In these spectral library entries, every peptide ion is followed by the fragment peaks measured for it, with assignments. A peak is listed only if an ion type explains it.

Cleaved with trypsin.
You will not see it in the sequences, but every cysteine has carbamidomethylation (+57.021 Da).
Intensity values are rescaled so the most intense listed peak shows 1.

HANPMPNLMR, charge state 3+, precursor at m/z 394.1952
<peak mz="630.337" i="1.000"/> (y5)
<peak mz="323.145" i="0.893"/> (b3)
<peak mz="305.135" i="0.388"/> (b3-H2O)
<peak mz="420.198" i="0.240"/> (b4)
<peak mz="110.071" i="0.225"/> (immonium H)
<peak mz="175.119" i="0.183"/> (y1)
<peak mz="104.053" i="0.165"/> (immonium M)
<peak mz="209.103" i="0.162"/> (b2)
<peak mz="212.102" i="0.148"/> (internal-NP)
<peak mz="533.284" i="0.120"/> (y4)
<peak mz="325.186" i="0.117"/> (internal-PNL)
<peak mz="613.311" i="0.101"/> (y5-NH3)
<peak mz="419.242" i="0.055"/> (y3)
<peak mz="315.672" i="0.051"/> (y5^2+)
<peak mz="551.239" i="0.038"/> (b5)
<peak mz="289.131" i="0.036"/> (y2-NH3)
<peak mz="516.258" i="0.034"/> (y4-NH3)
<peak mz="306.159" i="0.034"/> (y2)
ID confidence: 99%

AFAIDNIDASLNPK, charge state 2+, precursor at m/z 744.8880
<peak mz="219.112" i="1.000"/> (b2)
<peak mz="290.149" i="0.943"/> (b3)
<peak mz="1086.540" i="0.759"/> (y10)
<peak mz="120.081" i="0.727"/> (immonium F)
<peak mz="191.118" i="0.667"/> (a2)
<peak mz="244.165" i="0.427"/> (y2)
<peak mz="129.102" i="0.402"/> (y1-H2O)
<peak mz="157.133" i="0.334"/> (internal-AI-CO)
<peak mz="358.208" i="0.268"/> (y3)
<peak mz="147.112" i="0.263"/> (y1)
<peak mz="1199.623" i="0.249"/> (y11)
<peak mz="558.323" i="0.227"/> (y5)
<peak mz="971.516" i="0.224"/> (y9)
<peak mz="629.363" i="0.205"/> (y6)
<peak mz="185.128" i="0.183"/> (internal-AI)
<peak mz="857.472" i="0.173"/> (y8)
<peak mz="1270.668" i="0.172"/> (y12)
<peak mz="201.123" i="0.160"/> (internal-SL)
<peak mz="341.181" i="0.145"/> (y3-NH3)
ID confidence: 99%

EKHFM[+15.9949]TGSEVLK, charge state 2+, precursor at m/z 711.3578
<peak mz="582.788" i="1.000"/> (y10^2+)
<peak mz="129.102" i="0.808"/> (y1-H2O)
<peak mz="147.113" i="0.551"/> (y1)
<peak mz="702.354" i="0.512"/> (precursor-H2O^2+)
<peak mz="550.790" i="0.428"/> (y10-CH4SO^2+)
<peak mz="963.516" i="0.401"/> (y9-CH4SO)
<peak mz="260.196" i="0.399"/> (y2)
<peak mz="240.134" i="0.333"/> (b2-H2O)
<peak mz="1027.513" i="0.332"/> (y9)
<peak mz="130.086" i="0.315"/> (y1-NH3)
<peak mz="679.358" i="0.313"/> (precursor-CH4SO^2+)
<peak mz="377.193" i="0.242"/> (b3-H2O)
<peak mz="1162.515" i="0.230"/> (b10)
<peak mz="733.410" i="0.226"/> (y7)
<peak mz="816.444" i="0.225"/> (y8-CH4SO)
<peak mz="285.134" i="0.196"/> (internal-HF)
<peak mz="110.071" i="0.194"/> (immonium H)
<peak mz="532.229" i="0.192"/> (b9^2+)
<peak mz="1063.444" i="0.184"/> (b9)
<peak mz="880.444" i="0.182"/> (y8)
<peak mz="1164.569" i="0.157"/> (y10)
<peak mz="1100.568" i="0.152"/> (y10-CH4SO)
<peak mz="1098.519" i="0.138"/> (b10-CH4SO)
<peak mz="1144.505" i="0.129"/> (b10-H2O)
<peak mz="395.203" i="0.128"/> (b3)
ID confidence: 99%